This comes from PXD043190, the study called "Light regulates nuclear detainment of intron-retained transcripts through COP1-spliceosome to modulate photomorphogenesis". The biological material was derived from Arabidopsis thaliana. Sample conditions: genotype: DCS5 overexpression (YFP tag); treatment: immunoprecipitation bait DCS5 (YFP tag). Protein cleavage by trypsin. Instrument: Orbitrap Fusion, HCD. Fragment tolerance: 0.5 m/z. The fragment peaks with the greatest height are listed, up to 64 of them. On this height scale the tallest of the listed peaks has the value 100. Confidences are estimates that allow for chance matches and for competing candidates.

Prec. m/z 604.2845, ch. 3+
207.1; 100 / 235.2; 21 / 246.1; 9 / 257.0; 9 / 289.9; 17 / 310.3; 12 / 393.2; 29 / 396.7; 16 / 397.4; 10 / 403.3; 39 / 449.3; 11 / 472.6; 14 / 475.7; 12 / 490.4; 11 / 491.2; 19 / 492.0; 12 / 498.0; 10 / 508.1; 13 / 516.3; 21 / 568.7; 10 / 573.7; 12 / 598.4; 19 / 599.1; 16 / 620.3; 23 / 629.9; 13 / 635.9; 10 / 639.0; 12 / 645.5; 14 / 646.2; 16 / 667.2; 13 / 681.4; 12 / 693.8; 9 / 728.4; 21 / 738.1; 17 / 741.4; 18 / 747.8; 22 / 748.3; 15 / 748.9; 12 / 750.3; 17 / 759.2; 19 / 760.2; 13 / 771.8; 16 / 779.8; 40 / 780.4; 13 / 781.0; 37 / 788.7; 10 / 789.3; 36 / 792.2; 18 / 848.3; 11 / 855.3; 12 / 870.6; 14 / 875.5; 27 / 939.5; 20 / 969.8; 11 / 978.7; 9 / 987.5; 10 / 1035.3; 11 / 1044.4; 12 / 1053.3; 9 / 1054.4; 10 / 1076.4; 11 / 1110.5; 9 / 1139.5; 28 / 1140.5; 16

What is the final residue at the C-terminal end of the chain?
R (arginine).

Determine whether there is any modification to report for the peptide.
Yes. What should be reported: oxidation on M10.

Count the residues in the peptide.
15 amino acid residues.

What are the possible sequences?
- AYQDGHSIFM(+15.99)ELIDR	near certain

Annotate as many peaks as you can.
a2 207.1
b2 235.2
y2 289.9
y3 403.3
y4 516.3
p-H2O+++ 598.4
y10++ 639.0
y5 645.5
y11++ 667.2
b7 759.2
y13-H2O++ 779.8
y13++ 789.3
y6 792.2
y14++ 870.6
y7 939.5
y9 1139.5
y9 isotope 1140.5

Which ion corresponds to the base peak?
m/z 207.1: a2, the first 2 residues (AY), charge 1+, minus CO.